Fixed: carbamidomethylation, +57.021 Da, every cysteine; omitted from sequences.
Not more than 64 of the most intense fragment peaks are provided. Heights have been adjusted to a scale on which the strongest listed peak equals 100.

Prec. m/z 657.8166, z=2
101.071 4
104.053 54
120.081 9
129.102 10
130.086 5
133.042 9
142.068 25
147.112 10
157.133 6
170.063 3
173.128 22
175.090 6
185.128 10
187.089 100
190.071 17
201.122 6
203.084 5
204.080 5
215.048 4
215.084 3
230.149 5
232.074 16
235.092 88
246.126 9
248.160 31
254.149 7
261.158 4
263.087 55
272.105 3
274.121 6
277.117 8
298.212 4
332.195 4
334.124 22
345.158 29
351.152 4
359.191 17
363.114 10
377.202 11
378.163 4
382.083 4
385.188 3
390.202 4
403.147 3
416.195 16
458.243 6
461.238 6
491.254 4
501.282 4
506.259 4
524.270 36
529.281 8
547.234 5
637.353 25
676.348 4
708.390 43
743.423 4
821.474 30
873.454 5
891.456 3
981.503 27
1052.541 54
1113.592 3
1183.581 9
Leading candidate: MMACLALFETK 99%
Mods: only the fixed ones | Elemental formula: C57H95N13O16S3 | Monoisotopic mass: 1313.6182 Da | Explained intensity: 74%
Annotated peaks:
a2	235.092
b2	263.087
imm(M)	104.053
y9	1052.541
y6	708.390
y4	524.270
y2	248.160
y7	821.474
internal ACL	345.158
y8	981.503
y5	637.353
b3	334.124
y3-H2O	359.191
internal AC	232.074
internal ACLA	416.195
y3	377.202
internal MAC	363.114
y1-H2O	129.102
internal LA	185.128
y1	147.112
internal CL-CO	246.126
imm(C(cam))	133.042
imm(F)	120.081
y10	1183.581
internal FE	277.117
internal LA-CO	157.133
internal MA-CO	175.090
internal ALFE	461.238
internal CLAL	458.243
internal CL	274.121
internal AC-CO	204.080
y1-NH3	130.086
y2-H2O	230.149
internal MA	203.084
internal ALF	332.195
internal FET	378.163
internal LAL	298.212
internal LF	261.158
internal LFE	390.202
y8^2	491.254
y4-H2O	506.259

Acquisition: The sample under study is from Xenopus tropicalis. The sample: material: whole embryo lysate, soluble fraction; genotype: mink1 crispant; treatment: Cas9 with mink1 sgRNA injection; time: stage 12. The experiment used LTQ Orbitrap Elite as its mass spectrometer.